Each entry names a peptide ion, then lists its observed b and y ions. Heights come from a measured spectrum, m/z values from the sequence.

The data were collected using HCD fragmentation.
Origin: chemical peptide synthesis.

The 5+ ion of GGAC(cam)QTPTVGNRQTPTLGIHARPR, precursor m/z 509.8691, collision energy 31
115.050	8	b2
175.119	4	y1
186.087	9	b3
272.172	4	y2
318.688	8	y5(2+)
346.118	9	b4
373.224	8	y10(3+)
375.230	3	y6(2+)
403.741	13	y7(2+)
460.283	15	y8(2+)
474.177	9	b5
499.310	3	y4
501.627	2	y13(3+)
539.641	9	y14(3+)
558.648	92	y15(3+)
559.333	60	y10(2+)
575.224	8	b6
591.671	74	y16(3+)
609.857	7	y11(2+)
625.354	69	y17(3+)
636.369	4	y5
657.705	100	y18(3+)
673.886	4	y12(2+)
691.387	5	y19(3+)
773.325	3	b8
787.417	1	y21(3+)
806.474	2	y7
887.003	2	y16(2+)

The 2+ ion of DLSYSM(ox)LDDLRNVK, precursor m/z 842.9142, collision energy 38
147.113	17	y1
229.118	89	b2
246.181	6	y2
316.150	45	b3
360.224	10	y3
479.214	2	b4
486.777	3	y8(2+)
516.325	13	y4
560.295	3	y9(2+)
566.246	2	b5
603.811	5	y10(2+)
629.409	100	y5
744.436	38	y6
859.463	33	y7
972.547	33	y8
1119.583	6	y9
1206.615	9	y10
1369.678	2	y11
1456.710	2	y12

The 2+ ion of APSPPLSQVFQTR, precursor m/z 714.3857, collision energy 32
169.097	7	b2
175.119	1	y1
256.129	4	b3
276.167	1	y2
353.182	2	b4
404.225	1	y3
538.298	9	y9(2+)
551.294	4	y4
586.825	100	y10(2+)
630.341	2	y11(2+)
650.362	3	y5
678.867	3	y12(2+)
778.421	3	y6
865.453	10	y7
978.537	5	y8
1075.589	22	y9
1172.642	10	y10
1259.674	12	y11

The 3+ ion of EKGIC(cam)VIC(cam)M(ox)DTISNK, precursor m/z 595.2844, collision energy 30
147.113	39	y1
258.145	5	b2
261.156	21	y2
348.188	71	y3
428.250	7	b4
461.272	33	y4
492.710	58	y8(2+)
549.252	10	y9(2+)
562.320	34	y5
588.281	30	b5
677.346	58	y6
687.349	85	b6
800.433	22	b7
824.382	54	y7
984.412	100	y8
1097.497	27	y9

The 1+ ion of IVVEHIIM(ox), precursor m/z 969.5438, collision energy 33
166.053	3	y1
213.160	10	b2
279.137	7	y2
312.228	7	b3
392.221	3	y3
441.271	9	b4
529.280	20	y4
578.330	100	b5
658.323	5	y5
691.414	82	b6
757.391	5	y6
804.498	18	b7

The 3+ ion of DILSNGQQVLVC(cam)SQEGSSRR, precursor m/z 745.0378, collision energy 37
175.119	39	y1
229.118	54	b2
543.277	5	b5
562.306	6	y5
583.273	13	y10(2+)
639.815	22	y11(2+)
689.349	17	y12(2+)
753.378	16	y13(2+)
817.407	14	y14(2+)
845.918	51	y15(2+)
902.940	42	y16(2+)
906.439	5	y8
946.456	100	y17(2+)
1002.998	52	y18(2+)
1059.540	6	y19(2+)
1066.469	4	y9

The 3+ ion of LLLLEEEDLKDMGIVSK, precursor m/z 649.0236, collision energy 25
147.113	2	y1
227.175	38	b2
234.145	3	y2
333.213	2	y3
340.259	9	b3
495.786	3	y9(2+)
617.821	2	y11(2+)
682.342	6	y12(2+)
746.864	27	y13(2+)
749.386	3	y7
803.406	42	y14(2+)
856.463	1	b15(2+)
859.948	100	y15(2+)
877.481	1	y8
916.490	11	y16(2+)

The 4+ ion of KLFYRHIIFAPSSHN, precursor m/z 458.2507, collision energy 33
133.061	25	y1
242.186	7	b2
270.120	37	y2
271.122	100	y5(2+)
306.640	3	y6(2+)
357.152	22	y3
357.887	2	b8(3+)
389.255	2	b3
423.243	39	b6(2+)
444.184	44	y4
479.785	98	b7(2+)
536.327	79	b8(2+)
541.237	84	y5
609.861	26	b9(2+)
612.274	8	y6
645.380	7	b10(2+)
708.419	2	b5
759.342	3	y7
845.478	5	b6
872.426	2	y8
958.562	5	b7

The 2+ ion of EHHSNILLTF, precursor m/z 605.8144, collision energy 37
166.086	75	y1
267.109	16	b2
267.134	80	y2
303.125	14	b5(2+)
359.667	26	b6(2+)
404.168	36	b3
416.209	15	b7(2+)
472.751	3	b8(2+)
491.200	10	b4
605.243	48	b5
718.327	100	b6
831.411	49	b7
944.495	8	b8

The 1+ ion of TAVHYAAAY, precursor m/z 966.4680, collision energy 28
173.092	2	b2
272.160	2	b3
324.155	1	y3
409.219	98	b4
558.256	4	y5
572.283	100	b5
643.320	98	b6
695.315	42	y6
714.357	100	b7
785.394	81	b8
794.383	7	y7

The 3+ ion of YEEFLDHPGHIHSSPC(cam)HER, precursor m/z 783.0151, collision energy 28
175.119	10	y1
293.113	48	b2
349.656	1	y5(2+)
422.156	28	b3
505.217	35	y8(2+)
561.759	11	y9(2+)
569.224	11	b4
613.267	6	b10(2+)
630.289	6	y10(2+)
658.799	10	y11(2+)
669.809	2	b11(2+)
682.308	5	b5
698.304	24	y5
707.326	100	y12(2+)
738.339	17	b12(2+)
775.855	69	y13(2+)
781.855	5	b13(2+)
785.336	17	y6
797.335	8	b6
825.371	9	b14(2+)
833.369	58	y14(2+)
872.368	38	y7
889.911	54	y15(2+)
934.394	20	b7
963.445	47	y16(2+)
1009.427	21	y8
1027.966	63	y17(2+)
1086.963	4	b18(2+)
1092.487	12	y18(2+)
1338.611	9	b11
1413.644	2	y12

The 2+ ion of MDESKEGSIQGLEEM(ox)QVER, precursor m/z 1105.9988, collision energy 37
175.119	69	y1
247.075	100	b2
304.162	23	y2
376.117	63	b3
403.230	12	y3
463.149	34	b4
531.289	22	y4
591.244	14	b5
678.324	8	y5
720.287	49	b6
777.308	12	b7
807.367	10	y6
864.340	11	b8
936.409	16	y7
977.424	7	b9
1049.493	5	y8
1105.483	4	b10
1106.515	52	y9
1234.573	18	y10
1347.657	8	y11
1434.689	8	y12
1491.711	21	y13
1620.753	8	y14

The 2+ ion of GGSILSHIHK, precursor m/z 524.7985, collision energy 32
115.050	3	b2
147.113	27	y1
202.082	29	b3
284.172	50	y2
311.177	2	y5(2+)
315.166	26	b4
367.719	12	y6(2+)
397.256	16	y3
424.261	15	y7(2+)
428.250	4	b5
451.746	6	b9(2+)
467.777	17	y8(2+)
496.288	8	y9(2+)
515.282	2	b6
534.315	18	y4
621.347	83	y5
652.341	10	b7
734.431	100	y6
765.425	16	b8
847.515	12	y7
902.484	13	b9
934.547	3	y8